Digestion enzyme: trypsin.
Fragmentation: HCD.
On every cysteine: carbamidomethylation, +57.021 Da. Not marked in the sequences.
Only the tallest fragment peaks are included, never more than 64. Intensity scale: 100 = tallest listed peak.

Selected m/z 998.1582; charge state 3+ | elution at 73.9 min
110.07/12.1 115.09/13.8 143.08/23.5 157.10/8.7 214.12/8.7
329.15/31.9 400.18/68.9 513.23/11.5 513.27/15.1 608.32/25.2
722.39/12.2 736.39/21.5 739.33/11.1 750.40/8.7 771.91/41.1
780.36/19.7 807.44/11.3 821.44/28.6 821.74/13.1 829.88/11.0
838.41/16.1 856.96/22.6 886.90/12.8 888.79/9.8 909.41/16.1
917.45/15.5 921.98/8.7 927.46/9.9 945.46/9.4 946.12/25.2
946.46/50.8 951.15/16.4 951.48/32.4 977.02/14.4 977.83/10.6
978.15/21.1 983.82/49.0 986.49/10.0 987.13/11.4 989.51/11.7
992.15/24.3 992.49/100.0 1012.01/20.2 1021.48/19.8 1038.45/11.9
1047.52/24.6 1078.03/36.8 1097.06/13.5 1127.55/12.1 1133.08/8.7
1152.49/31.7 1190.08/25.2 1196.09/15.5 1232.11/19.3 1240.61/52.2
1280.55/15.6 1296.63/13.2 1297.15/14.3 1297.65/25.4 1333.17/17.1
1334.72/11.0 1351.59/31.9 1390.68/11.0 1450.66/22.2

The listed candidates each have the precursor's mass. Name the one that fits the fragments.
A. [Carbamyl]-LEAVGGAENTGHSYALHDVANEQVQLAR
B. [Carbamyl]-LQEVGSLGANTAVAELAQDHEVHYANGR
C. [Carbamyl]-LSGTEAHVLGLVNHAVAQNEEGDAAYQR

Answer: C
b and y ions matched: 3 for A, 4 for B and 23 for C.

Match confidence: 99%
Fragment assignments: [(608.32, "y5"), (780.36, "y7"), (909.41, "y8"), (1038.45, "y9"), (1152.49, "y10"), (1280.55, "y11"), (1351.59, "y12"), (1450.66, "y13"), (829.88, "y15++"), (886.90, "y16++"), (1021.48, "y19++"), (1078.03, "y20++"), (1127.55, "y21++"), (1196.09, "y22++"), (946.12, "y27+++"), (157.10, "b1"), (739.33, "b7"), (838.41, "b8"), (951.48, "b9"), (1334.72, "b13"), (736.39, "b14++"), (771.91, "b15++"), (821.44, "b16++"), (856.96, "b17++"), (513.23, "b5-H2O"), (992.15, "precursor-H2O+++"), (992.49, "precursor-NH3+++"), (115.09, "int AA-CO"), (143.08, "int AA"), (214.12, "int VN"), (110.07, "H immonium"), (946.46, "y27+++ isotope")]